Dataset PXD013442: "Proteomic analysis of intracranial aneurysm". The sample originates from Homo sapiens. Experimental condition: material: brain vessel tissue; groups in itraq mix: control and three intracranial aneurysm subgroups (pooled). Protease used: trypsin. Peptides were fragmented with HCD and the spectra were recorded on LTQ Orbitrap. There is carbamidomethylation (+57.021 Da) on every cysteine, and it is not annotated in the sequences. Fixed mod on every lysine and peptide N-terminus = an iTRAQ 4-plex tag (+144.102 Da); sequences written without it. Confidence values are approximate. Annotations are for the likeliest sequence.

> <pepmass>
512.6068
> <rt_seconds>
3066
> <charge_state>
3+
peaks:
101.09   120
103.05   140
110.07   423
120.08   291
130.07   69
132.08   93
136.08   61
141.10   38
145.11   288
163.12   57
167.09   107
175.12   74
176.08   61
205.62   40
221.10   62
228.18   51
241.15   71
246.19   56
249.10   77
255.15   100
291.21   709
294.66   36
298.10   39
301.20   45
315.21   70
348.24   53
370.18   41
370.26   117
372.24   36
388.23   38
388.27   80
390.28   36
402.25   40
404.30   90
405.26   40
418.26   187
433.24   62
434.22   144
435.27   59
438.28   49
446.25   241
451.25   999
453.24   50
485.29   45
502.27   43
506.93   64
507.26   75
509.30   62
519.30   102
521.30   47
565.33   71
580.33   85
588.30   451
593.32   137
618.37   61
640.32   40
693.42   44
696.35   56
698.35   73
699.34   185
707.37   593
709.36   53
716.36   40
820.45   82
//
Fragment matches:
  110.07 immonium H
  120.08 immonium F
  145.11 intact tag
  291.21 y1
  294.66 y3 2+
  298.10 int(HC)
  315.21 b2
  418.26 a3
  433.24 y2-H2O
  434.22 y2-NH3
  446.25 b3
  451.25 y2
  506.93 precursor-NH3 3+
  507.26 precursor-NH3 3+ isotope
  565.33 a4
  588.30 y3
  593.32 b4
  698.35 y4-H2O
  699.34 y4-NH3
  707.37 b5
  716.36 y4
  820.45 b6
Proposed peptides:
- LGMFNIQHCK [0.99]
Modified residues: only the fixed ones | Elemental formula: C62[13C]6H110N18[15N]2O16S2 | Theoretical neutral mass: 1534.7992 Da | Backbone bonds with an ion: 8 of 9 | Source protein: Alpha-1-antitrypsin (SERPINA1, P01009) | Protein's organism: Homo sapiens